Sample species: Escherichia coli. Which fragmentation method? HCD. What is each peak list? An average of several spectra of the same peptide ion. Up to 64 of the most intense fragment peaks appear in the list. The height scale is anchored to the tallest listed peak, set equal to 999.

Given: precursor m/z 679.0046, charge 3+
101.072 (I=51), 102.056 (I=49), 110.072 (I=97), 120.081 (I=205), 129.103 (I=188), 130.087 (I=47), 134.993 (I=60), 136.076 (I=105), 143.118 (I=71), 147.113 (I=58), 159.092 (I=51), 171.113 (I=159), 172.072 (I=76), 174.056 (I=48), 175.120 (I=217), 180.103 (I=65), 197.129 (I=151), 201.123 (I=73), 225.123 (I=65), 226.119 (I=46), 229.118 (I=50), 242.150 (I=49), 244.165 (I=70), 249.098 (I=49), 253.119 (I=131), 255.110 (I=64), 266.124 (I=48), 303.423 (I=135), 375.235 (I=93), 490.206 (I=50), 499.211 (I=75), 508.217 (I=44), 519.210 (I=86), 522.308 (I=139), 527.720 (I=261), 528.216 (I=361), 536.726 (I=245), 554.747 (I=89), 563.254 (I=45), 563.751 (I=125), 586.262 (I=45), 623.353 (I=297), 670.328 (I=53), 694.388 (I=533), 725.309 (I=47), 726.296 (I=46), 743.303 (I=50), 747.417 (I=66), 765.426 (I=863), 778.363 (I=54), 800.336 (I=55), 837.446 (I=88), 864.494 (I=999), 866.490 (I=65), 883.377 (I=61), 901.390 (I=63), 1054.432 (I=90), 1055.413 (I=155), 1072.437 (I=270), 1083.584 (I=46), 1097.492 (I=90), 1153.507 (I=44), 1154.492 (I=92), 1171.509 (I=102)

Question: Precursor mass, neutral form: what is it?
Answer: The calculation (m/z − 1.00728) × 3 returns 2033.992 Da.

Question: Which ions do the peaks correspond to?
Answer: 101.072: a1, 110.072: immonium H, 120.081: immonium F, 143.118: VA-CO internal, 159.092: immonium W, 171.113: VA internal, 172.072: NG internal, 175.120: y1, 201.123: SL internal, 242.150: VAA internal, 249.098: b2-NH3, 266.124: b2, 375.235: y3, 499.211: b9-H2O++, 508.217: b9++, 522.308: y4, 527.720: b10-H2O++, 528.216: b10-NH3++, 536.726: b10++, 586.262: b11++, 623.353: y5, 694.388: y6, 725.309: b6-H2O, 726.296: b6-NH3, 743.303: b6, 747.417: y7-H2O, 765.426: y7, 800.336: b7, 864.494: y8, 883.377: b8-H2O, 901.390: b8, 1054.432: b10-H2O, 1055.413: b10-NH3, 1072.437: b10, 1153.507: b11-H2O, 1154.492: b11-NH3, 1171.509: b11

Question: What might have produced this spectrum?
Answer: QHTW(+15.99)SSGTNGVVAATFSLR
Confidence in the match: 99%

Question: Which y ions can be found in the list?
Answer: y1, y3, y4, y5, y6, y7 and y8.

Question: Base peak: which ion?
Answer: The signal at m/z 864.494 corresponds to y8, namely the last 8 residues (VAATFSLR), charge 1+.

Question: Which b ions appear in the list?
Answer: b2, b6, b7, b8, b9, b10 and b11.